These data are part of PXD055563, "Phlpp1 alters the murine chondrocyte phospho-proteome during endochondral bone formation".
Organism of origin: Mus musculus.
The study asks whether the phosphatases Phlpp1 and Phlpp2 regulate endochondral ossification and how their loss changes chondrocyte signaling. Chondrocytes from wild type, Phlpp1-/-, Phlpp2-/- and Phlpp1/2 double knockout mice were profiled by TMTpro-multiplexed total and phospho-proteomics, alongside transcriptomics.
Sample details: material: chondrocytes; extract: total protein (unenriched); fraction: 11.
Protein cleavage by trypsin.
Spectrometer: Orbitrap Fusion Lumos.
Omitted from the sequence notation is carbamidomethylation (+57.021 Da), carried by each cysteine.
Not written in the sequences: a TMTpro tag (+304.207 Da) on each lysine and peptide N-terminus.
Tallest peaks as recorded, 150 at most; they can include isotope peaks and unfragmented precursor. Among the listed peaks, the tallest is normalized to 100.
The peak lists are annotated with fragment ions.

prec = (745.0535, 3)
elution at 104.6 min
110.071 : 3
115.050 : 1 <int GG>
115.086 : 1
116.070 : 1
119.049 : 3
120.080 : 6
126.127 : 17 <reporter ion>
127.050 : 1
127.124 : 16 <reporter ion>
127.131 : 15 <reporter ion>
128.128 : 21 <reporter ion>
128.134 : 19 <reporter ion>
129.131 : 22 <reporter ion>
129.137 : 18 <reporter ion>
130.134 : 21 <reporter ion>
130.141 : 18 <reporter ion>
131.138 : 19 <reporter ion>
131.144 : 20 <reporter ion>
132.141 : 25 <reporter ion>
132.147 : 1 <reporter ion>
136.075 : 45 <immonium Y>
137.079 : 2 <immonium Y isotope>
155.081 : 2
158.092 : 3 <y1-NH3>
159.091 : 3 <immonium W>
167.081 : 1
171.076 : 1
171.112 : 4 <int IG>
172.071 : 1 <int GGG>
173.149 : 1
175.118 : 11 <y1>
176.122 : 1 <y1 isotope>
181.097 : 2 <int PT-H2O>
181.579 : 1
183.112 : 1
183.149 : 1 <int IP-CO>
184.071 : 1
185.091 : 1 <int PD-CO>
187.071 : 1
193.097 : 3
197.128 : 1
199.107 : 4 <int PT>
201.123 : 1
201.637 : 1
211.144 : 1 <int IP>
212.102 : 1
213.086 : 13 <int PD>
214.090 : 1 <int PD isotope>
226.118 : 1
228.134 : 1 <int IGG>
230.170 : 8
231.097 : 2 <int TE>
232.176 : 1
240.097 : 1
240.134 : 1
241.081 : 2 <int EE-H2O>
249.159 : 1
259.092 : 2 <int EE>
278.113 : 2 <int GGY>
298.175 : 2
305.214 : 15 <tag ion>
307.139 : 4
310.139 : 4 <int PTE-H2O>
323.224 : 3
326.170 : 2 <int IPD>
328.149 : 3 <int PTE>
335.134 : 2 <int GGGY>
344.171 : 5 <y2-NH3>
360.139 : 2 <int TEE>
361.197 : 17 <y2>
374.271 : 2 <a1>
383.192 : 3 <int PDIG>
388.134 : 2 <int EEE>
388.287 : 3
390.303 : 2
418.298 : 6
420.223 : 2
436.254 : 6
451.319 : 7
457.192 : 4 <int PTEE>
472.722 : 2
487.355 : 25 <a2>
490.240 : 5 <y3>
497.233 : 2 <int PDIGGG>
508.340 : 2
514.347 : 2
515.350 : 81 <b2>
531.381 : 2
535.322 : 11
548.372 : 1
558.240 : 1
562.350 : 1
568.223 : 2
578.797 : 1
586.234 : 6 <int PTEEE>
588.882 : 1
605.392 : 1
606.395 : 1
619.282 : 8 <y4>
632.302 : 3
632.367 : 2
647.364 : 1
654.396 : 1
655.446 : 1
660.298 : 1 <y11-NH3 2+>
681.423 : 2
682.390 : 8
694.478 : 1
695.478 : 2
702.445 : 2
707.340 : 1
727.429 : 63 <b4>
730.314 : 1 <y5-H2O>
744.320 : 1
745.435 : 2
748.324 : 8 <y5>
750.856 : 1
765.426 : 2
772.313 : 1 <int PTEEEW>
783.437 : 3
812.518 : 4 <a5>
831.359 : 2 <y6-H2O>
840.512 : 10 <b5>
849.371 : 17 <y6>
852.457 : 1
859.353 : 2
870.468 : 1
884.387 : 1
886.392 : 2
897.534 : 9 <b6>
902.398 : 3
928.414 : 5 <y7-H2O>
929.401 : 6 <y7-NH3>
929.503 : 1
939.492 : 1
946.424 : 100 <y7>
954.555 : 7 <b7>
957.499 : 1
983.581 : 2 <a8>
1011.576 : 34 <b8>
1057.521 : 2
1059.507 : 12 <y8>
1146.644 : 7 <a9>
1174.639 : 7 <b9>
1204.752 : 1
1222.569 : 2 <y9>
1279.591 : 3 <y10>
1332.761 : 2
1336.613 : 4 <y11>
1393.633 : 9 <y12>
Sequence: PIPDIGGGYIPTEEEWR
P(correct): 99%
Competing matches: none close
Modifications: only the fixed ones; Formula: C96[13C]7H154N22[15N]2O31; Error: -0.0 ppm; Intensity explained: 85%; Source protein: OCIA domain-containing protein 1 (Ociad1, Q9CRD0); Residues: 17-33; Precursor neutral mass: 2232.139 Da; Residues whose order the peaks leave open: P1-I2, P3-D4